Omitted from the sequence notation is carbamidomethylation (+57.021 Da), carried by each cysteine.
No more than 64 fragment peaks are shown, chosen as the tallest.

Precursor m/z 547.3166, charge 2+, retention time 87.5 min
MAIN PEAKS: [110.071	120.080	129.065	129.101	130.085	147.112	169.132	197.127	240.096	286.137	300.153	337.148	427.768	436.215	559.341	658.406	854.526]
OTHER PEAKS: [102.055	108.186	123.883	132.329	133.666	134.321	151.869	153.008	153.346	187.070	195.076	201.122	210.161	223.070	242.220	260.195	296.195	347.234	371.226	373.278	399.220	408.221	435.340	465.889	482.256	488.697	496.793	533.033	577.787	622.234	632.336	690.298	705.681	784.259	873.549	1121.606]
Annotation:
m/z 147.112: y1
m/z 260.195: y2
m/z 373.278: y3
m/z 559.341: y5
m/z 658.406: y6
m/z 854.526: y8
m/z 427.768: y8^2+
m/z 240.096: b2
m/z 337.148: b3
m/z 436.215: b4
m/z 129.101: y1-18
m/z 130.085: y1-17
m/z 223.070: b2-17
m/z 408.221: a4
m/z 169.132: int PV-28
m/z 187.070: int GE
m/z 197.127: int PV
m/z 286.137: int VGE
m/z 296.195: int PVV
m/z 300.153: int GEL
m/z 399.220: int VGEL
m/z 482.256: int PVVGE
m/z 102.055: immonium E
Proposed peptide: [Gln->pyro-Glu]-QQPVVGELLK
Posterior probability: 0.99
Close rivals: n/a
Precursor mass error: +0.7 ppm | Share of listed intensity explained: 74% | Cleavages seen: 7 of 9 | Neutral mass: 1092.619 Da

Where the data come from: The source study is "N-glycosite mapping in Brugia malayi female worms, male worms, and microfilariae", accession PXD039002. The sample was taken from Brugia malayi. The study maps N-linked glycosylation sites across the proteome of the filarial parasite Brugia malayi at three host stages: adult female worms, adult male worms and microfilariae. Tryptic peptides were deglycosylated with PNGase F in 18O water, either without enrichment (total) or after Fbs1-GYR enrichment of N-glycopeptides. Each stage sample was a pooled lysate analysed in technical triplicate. Sample conditions: material: whole worms; time: adult female; treatment: PNGase F deglycosylation in 18O water; extract: total tryptic peptides (no enrichment). The enzyme used for digestion was trypsin. Spectra were recorded on Q Exactive using HCD fragmentation.